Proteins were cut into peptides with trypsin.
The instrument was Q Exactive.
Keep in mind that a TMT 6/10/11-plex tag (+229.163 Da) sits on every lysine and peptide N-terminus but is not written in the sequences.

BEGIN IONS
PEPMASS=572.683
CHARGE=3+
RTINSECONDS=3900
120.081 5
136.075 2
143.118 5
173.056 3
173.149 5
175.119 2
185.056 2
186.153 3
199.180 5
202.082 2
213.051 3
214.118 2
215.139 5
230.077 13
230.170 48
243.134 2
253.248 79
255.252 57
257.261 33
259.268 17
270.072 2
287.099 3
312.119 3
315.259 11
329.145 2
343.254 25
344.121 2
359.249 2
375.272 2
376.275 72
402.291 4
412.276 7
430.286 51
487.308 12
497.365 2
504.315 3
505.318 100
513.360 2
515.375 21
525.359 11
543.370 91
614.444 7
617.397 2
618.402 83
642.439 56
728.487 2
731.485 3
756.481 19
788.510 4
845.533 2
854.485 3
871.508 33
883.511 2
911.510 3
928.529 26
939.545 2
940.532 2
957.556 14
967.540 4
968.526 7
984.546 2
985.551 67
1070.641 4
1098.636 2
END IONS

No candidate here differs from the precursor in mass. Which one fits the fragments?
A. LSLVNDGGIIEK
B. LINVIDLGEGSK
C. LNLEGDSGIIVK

The peptide is LSLVNDGGIIEK (A). b and y ions matched to peaks: 15 for A, 2 for B and 2 for C.

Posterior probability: 99%
Peak labels: [(173.06, "internal-DG"), (202.08, "internal-ND-CO"), (214.12, "internal-VN"), (215.14, "internal-IE-CO"), (230.08, "internal-ND"), (230.17, "tag ion"), (243.13, "internal-IE"), (287.10, "internal-NDG"), (315.26, "a1"), (329.15, "internal-VND"), (343.25, "b1"), (344.12, "internal-NDGG"), (359.25, "y1-NH3"), (376.28, "y1"), (402.29, "a2"), (412.28, "b2-H2O"), (430.29, "b2"), (487.31, "y2-H2O"), (505.32, "y2"), (515.38, "a3"), (525.36, "b3-H2O"), (543.37, "b3"), (614.44, "a4"), (618.40, "y3"), (642.44, "b4"), (728.49, "a5"), (731.49, "y4"), (756.48, "b5"), (788.51, "y5"), (845.53, "y6"), (854.49, "b6-NH3"), (871.51, "b6"), (911.51, "b7-NH3"), (928.53, "b7"), (957.56, "a8"), (967.54, "b8-H2O"), (968.53, "b8-NH3"), (985.55, "b8"), (1070.64, "a9"), (1098.64, "b9")]